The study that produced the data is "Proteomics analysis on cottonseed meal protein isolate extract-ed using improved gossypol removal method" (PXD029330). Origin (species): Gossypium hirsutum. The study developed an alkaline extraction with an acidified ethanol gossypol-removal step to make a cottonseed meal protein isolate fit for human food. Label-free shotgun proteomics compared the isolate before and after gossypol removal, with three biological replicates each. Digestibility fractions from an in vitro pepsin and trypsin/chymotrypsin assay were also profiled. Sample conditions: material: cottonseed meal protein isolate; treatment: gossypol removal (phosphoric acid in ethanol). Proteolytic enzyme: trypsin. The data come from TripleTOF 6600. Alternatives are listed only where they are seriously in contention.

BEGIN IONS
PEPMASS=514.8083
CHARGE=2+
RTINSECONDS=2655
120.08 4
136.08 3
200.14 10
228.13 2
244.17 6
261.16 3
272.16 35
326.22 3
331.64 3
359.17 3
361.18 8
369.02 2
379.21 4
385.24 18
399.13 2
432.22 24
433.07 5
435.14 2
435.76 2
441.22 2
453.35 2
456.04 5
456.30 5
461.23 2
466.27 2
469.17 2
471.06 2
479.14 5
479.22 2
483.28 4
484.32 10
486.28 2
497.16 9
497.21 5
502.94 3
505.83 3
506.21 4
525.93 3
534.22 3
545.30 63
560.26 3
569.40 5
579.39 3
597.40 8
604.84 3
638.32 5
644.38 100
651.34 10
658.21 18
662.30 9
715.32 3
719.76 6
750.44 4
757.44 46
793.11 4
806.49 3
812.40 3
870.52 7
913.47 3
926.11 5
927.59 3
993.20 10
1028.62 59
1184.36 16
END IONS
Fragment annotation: 244.17 (a(3)) | 272.16 (b(3)) | 361.18 (y(3)) | 385.24 (b(4)) | 432.22 (y(4)) | 484.32 (b(5)) | 545.30 (y(5)) | 569.40 (a(6)) | 579.39 (b(6)-H2O) | 597.40 (b(6)) | 644.38 (y(6)) | 1028.62 (precursor)
Best match: TGIIVLAEGR, near certain, 99%
Molecular formula: C45H81N13O14
Monoisotopic mass: 1027.6026 Da
Matched intensity: 55%
Bond coverage: 5 of 9
Observed mass: 1027.602 Da